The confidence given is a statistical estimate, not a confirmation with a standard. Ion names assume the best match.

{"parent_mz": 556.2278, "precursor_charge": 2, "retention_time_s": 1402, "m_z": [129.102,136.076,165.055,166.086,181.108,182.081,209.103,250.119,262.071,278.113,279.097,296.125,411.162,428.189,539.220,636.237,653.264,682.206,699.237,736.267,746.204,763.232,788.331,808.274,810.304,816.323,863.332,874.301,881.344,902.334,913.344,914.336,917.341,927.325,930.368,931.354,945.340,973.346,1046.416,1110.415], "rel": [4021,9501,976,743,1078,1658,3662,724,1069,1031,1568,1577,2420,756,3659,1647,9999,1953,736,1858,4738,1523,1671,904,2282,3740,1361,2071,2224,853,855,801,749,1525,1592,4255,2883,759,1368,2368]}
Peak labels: 653.264 b6, 136.076 Y immonium, 816.323 b7, 209.103 b2, 539.220 b5, 411.162 b4, 788.331 a7, 182.081 y1, 636.237 b6-NH3, 930.368 b8, 296.125 y2, 279.097 y2-NH3, 181.108 a2, 278.113 y2-H2O, 913.344 b8-NH3
Best hit: HASDQNYNY
Assignment confidence: confident
Alternative assignments: nothing close
PTMs: none; Chemical formula: C47H62N14O18; Mass error: +4.0 ppm; Cleavages seen: 6 of 8; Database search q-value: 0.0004; Measured neutral mass: 1110.441 Da; Stretches of unproven order: H1-A2, S3-D4

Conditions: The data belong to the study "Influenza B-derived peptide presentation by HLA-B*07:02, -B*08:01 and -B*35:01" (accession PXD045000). Source organism: Homo sapiens. The peptides were measured without protease digestion. Instrument for these spectra: Q Exactive.